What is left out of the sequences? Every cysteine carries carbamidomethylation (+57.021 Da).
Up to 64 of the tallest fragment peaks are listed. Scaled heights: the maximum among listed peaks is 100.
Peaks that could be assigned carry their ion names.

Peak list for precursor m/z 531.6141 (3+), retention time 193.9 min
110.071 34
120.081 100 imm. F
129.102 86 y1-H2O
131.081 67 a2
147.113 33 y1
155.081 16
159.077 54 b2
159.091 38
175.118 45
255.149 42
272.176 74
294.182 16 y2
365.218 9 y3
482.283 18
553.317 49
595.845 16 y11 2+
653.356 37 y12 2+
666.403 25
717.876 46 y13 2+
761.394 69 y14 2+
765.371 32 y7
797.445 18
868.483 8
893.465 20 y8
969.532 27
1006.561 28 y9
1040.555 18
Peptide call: ASEDALLKDAVDAFK (90%)
Modified residues: none; Chemical formula: C70H113N17O25; Explained intensity: 60%; Protein match: DUF541 domain-containing protein (PP_0886, Q88PG4); Taxon: Pseudomonas putida; Order not fixed by the main ion series: A5-L6, D9-D12

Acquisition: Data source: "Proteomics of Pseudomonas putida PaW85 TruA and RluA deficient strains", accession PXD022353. The material is from Pseudomonas putida KT2440. Conditions of this sample: strain: PaW85 (KT2440 isogenic); material: whole cells; genotype: wild type; medium: M9 glucose + casamino acids; time: mid-log phase. Protein cleavage by trypsin. The spectra were recorded on LTQ Orbitrap XL.